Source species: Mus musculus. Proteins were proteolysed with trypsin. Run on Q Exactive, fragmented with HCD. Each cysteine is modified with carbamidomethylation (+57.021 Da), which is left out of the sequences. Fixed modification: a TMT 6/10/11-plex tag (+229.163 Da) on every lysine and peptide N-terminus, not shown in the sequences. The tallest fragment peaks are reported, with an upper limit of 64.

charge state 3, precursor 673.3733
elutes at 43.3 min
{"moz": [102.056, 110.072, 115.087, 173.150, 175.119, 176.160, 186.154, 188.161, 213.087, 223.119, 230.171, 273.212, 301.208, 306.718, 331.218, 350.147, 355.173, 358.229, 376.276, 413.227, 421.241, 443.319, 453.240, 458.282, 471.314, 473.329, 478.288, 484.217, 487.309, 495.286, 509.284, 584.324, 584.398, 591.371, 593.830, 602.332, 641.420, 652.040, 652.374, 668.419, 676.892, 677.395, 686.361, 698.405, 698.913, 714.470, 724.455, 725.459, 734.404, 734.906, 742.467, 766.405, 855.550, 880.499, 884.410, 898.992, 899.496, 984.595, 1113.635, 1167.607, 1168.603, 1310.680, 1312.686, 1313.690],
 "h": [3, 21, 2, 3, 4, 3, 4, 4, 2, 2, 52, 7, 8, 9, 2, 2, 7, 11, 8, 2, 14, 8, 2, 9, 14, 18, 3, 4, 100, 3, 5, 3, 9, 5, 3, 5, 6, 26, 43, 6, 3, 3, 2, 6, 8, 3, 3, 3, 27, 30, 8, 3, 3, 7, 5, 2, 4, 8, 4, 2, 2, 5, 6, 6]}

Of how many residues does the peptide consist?
Number of residues: 14.

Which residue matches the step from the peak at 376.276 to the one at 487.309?
The residue mass of glutamate (E) with dehydration is 111.032, which matches the gap of 111.033.

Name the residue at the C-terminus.
Residue: lysine (K).

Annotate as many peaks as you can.
- immonium E, 102.056
- intact tag, 230.171
- a1, 273.212
- b1, 301.208
- b2, 358.229
- y1, 376.276
- y5-64^2, 421.241
- a3, 443.319
- y5^2, 453.240
- b3, 471.314
- y2, 487.309
- y3-18, 584.324
- b4, 584.398
- y3, 602.332
- b5, 641.420
- precursor-64^3, 652.040
- precursor-64^3+i, 652.374
- a6, 714.470
- b6-18, 724.455
- b6, 742.467
- b12^2, 766.405
- b7, 855.550
- b8, 984.595
- b9, 1113.635
- y9-64, 1313.690

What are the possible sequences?
1) AGLLGTLEEM(ox)RDE(-h2o)K: strong, 85%